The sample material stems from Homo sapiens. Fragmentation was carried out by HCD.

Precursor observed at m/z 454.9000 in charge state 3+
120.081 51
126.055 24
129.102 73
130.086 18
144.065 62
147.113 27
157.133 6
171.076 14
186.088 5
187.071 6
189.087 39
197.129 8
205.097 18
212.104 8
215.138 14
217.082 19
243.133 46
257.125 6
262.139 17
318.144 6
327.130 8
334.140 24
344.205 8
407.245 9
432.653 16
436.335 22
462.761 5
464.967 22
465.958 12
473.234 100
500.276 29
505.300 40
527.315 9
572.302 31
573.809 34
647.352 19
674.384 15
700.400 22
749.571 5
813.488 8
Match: DTFGELKVPNDK (prob. 0.99)
Modified residues: none
Monoisotopic mass: 1361.6827 Da
Precursor error: -3.3 ppm
Share of listed intensity explained: 68%
Bonds covered: 8 of 11
Order not fixed by the main ion series: D1-T2, G4-E5, P9-N10
Ion assignments: 120.081 F immonium | 129.102 y1-H2O | 130.086 y1-NH3 | 147.113 y1 | 187.071 int GE | 189.087 a2 | 197.129 int VP | 205.097 int FG | 212.104 int PN | 215.138 int EL-CO | 217.082 b2 | 243.133 int EL | 262.139 y2 | 327.130 int PND | 334.140 int FGE | 407.245 y7^2+ | 462.761 y8-H2O^2+ | 473.234 y4 | 500.276 y9^2+ | 572.302 y5 | 573.809 y10^2+ | 700.400 y6 | 813.488 y7